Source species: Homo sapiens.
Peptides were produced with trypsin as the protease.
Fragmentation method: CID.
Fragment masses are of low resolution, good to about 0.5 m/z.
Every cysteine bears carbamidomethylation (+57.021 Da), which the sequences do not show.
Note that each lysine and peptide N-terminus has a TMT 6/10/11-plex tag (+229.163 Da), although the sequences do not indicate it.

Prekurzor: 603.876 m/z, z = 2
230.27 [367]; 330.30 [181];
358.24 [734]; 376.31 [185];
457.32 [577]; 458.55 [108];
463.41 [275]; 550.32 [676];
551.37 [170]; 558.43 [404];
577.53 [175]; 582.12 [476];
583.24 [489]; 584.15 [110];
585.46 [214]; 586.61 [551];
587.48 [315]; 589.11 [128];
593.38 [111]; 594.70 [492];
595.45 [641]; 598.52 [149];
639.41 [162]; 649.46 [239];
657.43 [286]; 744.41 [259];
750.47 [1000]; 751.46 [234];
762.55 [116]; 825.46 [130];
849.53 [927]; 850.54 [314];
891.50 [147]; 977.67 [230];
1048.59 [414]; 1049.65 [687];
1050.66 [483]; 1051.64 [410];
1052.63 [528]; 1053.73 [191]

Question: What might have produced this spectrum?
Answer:
- INSLSSK, probable

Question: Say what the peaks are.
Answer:
358.24 y1-H2O
376.31 y1
457.32 b2
463.41 y2
550.32 y3
551.37 y3 M+1
594.70 parent-H2O++
639.41 b4-H2O
657.43 b4
744.41 b5
750.47 y5
751.46 y5 M+1

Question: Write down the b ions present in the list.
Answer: b2, b4 and b5.

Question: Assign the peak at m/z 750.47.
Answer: Assignment for m/z 750.47: y5, i.e. the last 5 residues (SLSSK), charge 1+.